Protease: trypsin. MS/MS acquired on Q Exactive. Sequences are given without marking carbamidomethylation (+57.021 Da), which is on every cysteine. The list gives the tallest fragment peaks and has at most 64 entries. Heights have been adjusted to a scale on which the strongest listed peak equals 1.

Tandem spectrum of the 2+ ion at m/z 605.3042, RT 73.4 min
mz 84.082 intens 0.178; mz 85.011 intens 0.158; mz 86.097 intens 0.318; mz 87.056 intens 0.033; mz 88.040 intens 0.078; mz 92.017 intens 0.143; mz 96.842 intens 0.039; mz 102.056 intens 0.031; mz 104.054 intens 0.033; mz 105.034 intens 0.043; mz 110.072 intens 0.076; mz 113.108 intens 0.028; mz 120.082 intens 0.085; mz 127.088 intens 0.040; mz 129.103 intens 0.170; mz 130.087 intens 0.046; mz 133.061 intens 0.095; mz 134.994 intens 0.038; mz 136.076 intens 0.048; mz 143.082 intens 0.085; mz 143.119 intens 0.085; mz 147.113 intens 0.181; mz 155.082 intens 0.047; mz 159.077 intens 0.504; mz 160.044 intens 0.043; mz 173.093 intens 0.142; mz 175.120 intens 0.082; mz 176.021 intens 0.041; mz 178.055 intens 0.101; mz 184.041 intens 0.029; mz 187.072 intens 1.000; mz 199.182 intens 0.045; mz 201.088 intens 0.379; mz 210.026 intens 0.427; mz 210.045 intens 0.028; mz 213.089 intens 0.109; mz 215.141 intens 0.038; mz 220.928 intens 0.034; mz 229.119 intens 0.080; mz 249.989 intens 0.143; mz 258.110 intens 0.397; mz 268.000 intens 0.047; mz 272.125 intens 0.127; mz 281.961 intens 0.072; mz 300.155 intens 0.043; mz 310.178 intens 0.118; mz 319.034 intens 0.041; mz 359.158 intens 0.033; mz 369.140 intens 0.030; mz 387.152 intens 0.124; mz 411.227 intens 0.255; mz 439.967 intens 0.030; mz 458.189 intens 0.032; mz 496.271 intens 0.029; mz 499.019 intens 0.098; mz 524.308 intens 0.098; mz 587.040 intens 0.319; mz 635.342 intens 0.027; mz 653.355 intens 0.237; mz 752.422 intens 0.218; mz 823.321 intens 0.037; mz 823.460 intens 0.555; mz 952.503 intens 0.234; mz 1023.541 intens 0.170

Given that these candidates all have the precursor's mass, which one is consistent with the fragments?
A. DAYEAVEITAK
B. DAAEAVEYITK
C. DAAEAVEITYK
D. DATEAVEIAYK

(C)
Matched fragment ions of the b and y series: 3 for A, 11 for B, 13 for C and 4 for D.

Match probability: 0.99
Interpreted peaks:
* 147.113 = y(1)
* 310.178 = y(2)
* 411.227 = y(3)
* 524.308 = y(4)
* 653.355 = y(5)
* 752.422 = y(6)
* 823.460 = y(7)
* 952.503 = y(8)
* 1023.541 = y(9)
* 187.072 = b(2)
* 258.110 = b(3)
* 387.152 = b(4)
* 458.189 = b(5)
* 129.103 = y(1)-18
* 130.087 = y(1)-17
* 635.342 = y(5)-18
* 369.140 = b(4)-18
* 88.040 = a(1)
* 159.077 = a(2)
* 359.158 = a(4)
* 143.082 = internal-AA
* 173.093 = internal-AE-28
* 201.088 = internal-AE
* 215.141 = internal-IT
* 229.119 = internal-VE
* 272.125 = internal-AAE
* 300.155 = internal-EAV
* 84.082 = imm K-17
* 86.097 = imm L/I
* 102.056 = imm E
* 136.076 = imm Y